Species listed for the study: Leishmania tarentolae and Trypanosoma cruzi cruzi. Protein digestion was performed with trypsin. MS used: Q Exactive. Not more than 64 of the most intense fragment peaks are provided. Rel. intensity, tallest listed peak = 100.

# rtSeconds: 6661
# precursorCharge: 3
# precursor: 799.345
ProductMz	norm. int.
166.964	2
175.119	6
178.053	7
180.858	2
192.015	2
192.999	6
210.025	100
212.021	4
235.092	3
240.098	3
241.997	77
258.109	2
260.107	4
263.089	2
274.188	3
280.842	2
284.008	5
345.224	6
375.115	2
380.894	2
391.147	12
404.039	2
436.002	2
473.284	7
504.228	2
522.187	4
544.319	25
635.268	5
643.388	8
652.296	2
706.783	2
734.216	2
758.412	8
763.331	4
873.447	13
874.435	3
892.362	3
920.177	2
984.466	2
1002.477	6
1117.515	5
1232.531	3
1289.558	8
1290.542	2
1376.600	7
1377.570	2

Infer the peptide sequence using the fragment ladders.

For the precursor at m/z 799.345 in charge state 3+, the neutral mass is 2395.013 Da.

Reading the y ions from the C-terminus, with water plus a proton (19.018) as the start:
y1 175.119: +156.101 = R
y2 274.188: +99.069 = V
y3 345.224: +71.036 = A
y4 473.284: +128.060 = Q
y5 544.319: +71.035 = A
y6 643.388: +99.069 = V
y7 758.412: +115.024 = D
y8 873.447: +115.035 = D
y9 1002.477: +129.030 = E
y10 1117.515: +115.038 = D
y11 1232.531: +115.016 = D
y12 1289.558: +57.027 = G
y13 1376.600: +87.042 = S
Going from the last y ion to the whole peptide (MH+): 1019.42 = an unresolved gap

For the b series, read from the N-terminus and start from a proton (1.007):
b2 263.089: +262.082 = a gap that could be D + F, or D + M(+15.99), or M + M
b3 391.147: +128.058 = Q
b4 522.187: +131.040 = M
b5 635.268: +113.081 = L/I
b6 763.331: +128.063 = Q
b7 892.362: +129.031 = E

b 892.362 plus y 1376.600 differs from the neutral mass plus two protons by 128.07 = Q

From these steps alone: <262.082>QMLQEQSGDDEDDVAQAVR. Read L as L or I.

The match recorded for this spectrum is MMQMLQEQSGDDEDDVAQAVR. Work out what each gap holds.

The gap of 262.082 is MM, calculated 262.081.
Peptide mass: 2395.009 Da (calculated).

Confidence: 0.99
Identified fragments:
175.119 → y1
235.092 → a2
263.089 → b2
274.188 → y2
345.224 → y3
375.115 → int(SGDD)
391.147 → b3
473.284 → y4
504.228 → int(MQML)
522.187 → b4
544.319 → y5
635.268 → b5
643.388 → y6
758.412 → y7
763.331 → b6
873.447 → y8
892.362 → b7
984.466 → y9-18
1002.477 → y9
1117.515 → y10
1232.531 → y11
1289.558 → y12
1376.600 → y13